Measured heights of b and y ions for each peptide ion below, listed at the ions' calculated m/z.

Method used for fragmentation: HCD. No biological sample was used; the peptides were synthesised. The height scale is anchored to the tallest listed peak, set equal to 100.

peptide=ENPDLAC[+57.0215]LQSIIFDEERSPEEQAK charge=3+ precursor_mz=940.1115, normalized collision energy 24
147.113 / 1% = y1
218.150 / 2% = y2
244.093 / 19% = b2
346.208 / 2% = y3
456.173 / 6% = b4
472.743 / 1% = y8^2
475.251 / 2% = y4
537.265 / 2% = y9^2
569.257 / 10% = b5
601.786 / 3% = y10^2
640.294 / 9% = b6
659.299 / 2% = y11^2
701.346 / 1% = y6
732.834 / 9% = y12^2
788.378 / 2% = y7
789.376 / 12% = y13^2
800.324 / 3% = b7
845.918 / 4% = y14^2
889.434 / 22% = y15^2
913.408 / 2% = b8
944.480 / 2% = y8
953.463 / 30% = y16^2
1010.005 / 30% = y17^2
1041.467 / 1% = b9
1073.522 / 1% = y9
1090.020 / 88% = y18^2
1125.539 / 100% = y19^2
1182.081 / 18% = y20^2
1202.565 / 2% = y10
1239.594 / 11% = y21^2
1288.121 / 48% = y22^2
1317.592 / 1% = y11
1464.660 / 2% = y12
1577.744 / 1% = y13
1690.828 / 1% = y14

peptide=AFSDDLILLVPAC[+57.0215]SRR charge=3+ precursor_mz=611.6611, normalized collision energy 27
175.119 / 1% = y1
219.113 / 14% = b2
306.145 / 2% = b3
373.690 / 3% = y6^2
421.172 / 1% = b4
423.224 / 3% = y7^2
479.766 / 5% = y8^2
536.199 / 1% = b5
536.308 / 15% = y9^2
592.850 / 15% = y10^2
649.283 / 1% = b6
649.392 / 10% = y11^2
706.906 / 11% = y12^2
746.373 / 2% = y6
762.367 / 1% = b7
764.419 / 15% = y13^2
807.935 / 100% = y14^2
845.441 / 1% = y7
875.451 / 1% = b8
881.469 / 3% = y15^2
958.525 / 1% = y8
988.535 / 1% = b9
1071.609 / 1% = y9
1087.603 / 1% = b10

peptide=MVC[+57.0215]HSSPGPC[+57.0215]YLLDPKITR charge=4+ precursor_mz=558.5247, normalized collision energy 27
175.119 / 11% = y1
307.703 / 100% = y5^2
351.639 / 5% = b6^2
389.251 / 12% = y3
428.676 / 10% = b8^2
459.252 / 32% = y11^3
478.300 / 6% = y8^2
510.610 / 54% = y13^3
539.620 / 8% = y14^3
557.217 / 5% = b10^2
559.832 / 23% = y9^2
639.847 / 17% = y10^2
667.661 / 24% = y17^3
688.374 / 41% = y11^2
700.684 / 28% = y18^3
702.270 / 22% = b6
716.884 / 30% = y12^2
729.425 / 13% = y6
765.411 / 36% = y13^2
842.509 / 13% = y7
852.443 / 7% = y15^2
856.344 / 25% = b8

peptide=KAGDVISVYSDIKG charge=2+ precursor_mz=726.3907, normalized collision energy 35
200.139 / 8% = b2
204.134 / 100% = y2
257.161 / 7% = b3
317.218 / 30% = y3
336.190 / 1% = b7^2
372.188 / 31% = b4
432.245 / 6% = y4
467.256 / 3% = b9^2
471.256 / 24% = b5
510.772 / 1% = b10^2
519.277 / 11% = y5
584.340 / 30% = b6
671.372 / 17% = b7
682.341 / 13% = y6
770.441 / 37% = b8
781.409 / 4% = y7
868.441 / 12% = y8
933.504 / 9% = b9
981.525 / 8% = y9
1020.536 / 2% = b10
1080.594 / 3% = y10
1135.563 / 33% = b11
1195.620 / 1% = y11
1248.647 / 5% = b12
1252.642 / 5% = y12
1323.679 / 4% = y13

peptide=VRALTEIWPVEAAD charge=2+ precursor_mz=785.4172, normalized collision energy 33
134.045 / 6% = y1
205.082 / 16% = y2
256.177 / 1% = b2
276.119 / 3% = y3
392.240 / 2% = b7^2
405.162 / 5% = y4
485.279 / 7% = b8^2
533.806 / 18% = b9^2
541.346 / 2% = b5
601.283 / 20% = y6
647.861 / 3% = b11^2
670.388 / 20% = b6
683.380 / 2% = b12^2
783.472 / 42% = b7
787.362 / 7% = y7
969.552 / 100% = b8
1066.604 / 4% = b9
1165.673 / 14% = b10
1294.715 / 14% = b11
1365.753 / 5% = b12

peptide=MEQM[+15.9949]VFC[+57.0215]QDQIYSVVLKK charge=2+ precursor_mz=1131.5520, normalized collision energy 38
147.113 / 10% = y1
261.090 / 42% = b2
275.208 / 53% = y2
388.292 / 33% = y3
389.149 / 100% = b3
487.360 / 32% = y4
536.184 / 42% = b4
635.253 / 20% = b5
673.461 / 23% = y6
836.524 / 24% = y7
1077.667 / 7% = y9